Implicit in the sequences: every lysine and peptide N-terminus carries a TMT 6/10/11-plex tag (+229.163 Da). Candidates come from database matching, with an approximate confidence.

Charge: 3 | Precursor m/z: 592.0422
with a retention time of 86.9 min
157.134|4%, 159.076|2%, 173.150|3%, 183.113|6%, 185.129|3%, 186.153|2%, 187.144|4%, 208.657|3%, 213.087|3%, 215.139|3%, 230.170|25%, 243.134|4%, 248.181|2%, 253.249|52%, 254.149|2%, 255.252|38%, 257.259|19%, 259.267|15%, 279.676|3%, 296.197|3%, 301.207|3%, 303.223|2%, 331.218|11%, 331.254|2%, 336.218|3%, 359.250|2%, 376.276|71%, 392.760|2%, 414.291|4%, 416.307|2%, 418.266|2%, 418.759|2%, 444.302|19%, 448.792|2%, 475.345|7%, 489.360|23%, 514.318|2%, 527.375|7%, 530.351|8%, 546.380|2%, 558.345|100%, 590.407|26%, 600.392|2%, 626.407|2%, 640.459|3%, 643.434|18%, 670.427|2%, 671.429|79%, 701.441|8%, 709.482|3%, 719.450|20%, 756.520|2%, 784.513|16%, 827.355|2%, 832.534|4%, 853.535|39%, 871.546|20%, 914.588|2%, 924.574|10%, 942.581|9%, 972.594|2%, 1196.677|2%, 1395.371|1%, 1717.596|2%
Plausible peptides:
1) TINLLSALETIK | 99%
Mods: only the fixed ones
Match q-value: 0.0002
Protein match: Golgin candidate 6 (KIW84_011357, A0A9D5BEQ3)
Position in protein: 281-292
Stretches of unproven order: none
Explained peaks:
mz,ion
157.13,AL-CO internal
159.08,SA internal
185.13,AL internal
187.14,TI-CO internal
215.14,TI internal
230.17,tag ion
243.13,LE internal
303.22,a1
331.22,b1
359.25,y1-NH3
376.28,y1
416.31,a2
444.30,b2
489.36,y2
530.35,a3
558.35,b3
590.41,y3
643.43,a4
671.43,b4
701.44,y4-H2O
719.45,y4
756.52,a5
784.51,b5
832.53,y5
853.54,b6-H2O
871.55,b6
914.59,a7
924.57,b7-H2O
942.58,b7
972.59,y7-H2O

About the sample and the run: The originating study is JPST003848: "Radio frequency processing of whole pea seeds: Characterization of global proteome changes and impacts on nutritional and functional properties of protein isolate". The sample under study is from Lathyrus oleraceus subsp. oleraceus. Conditions of this sample: material: seed protein isolate. Enzyme used for proteolysis: trypsin. Instrument: Q Exactive.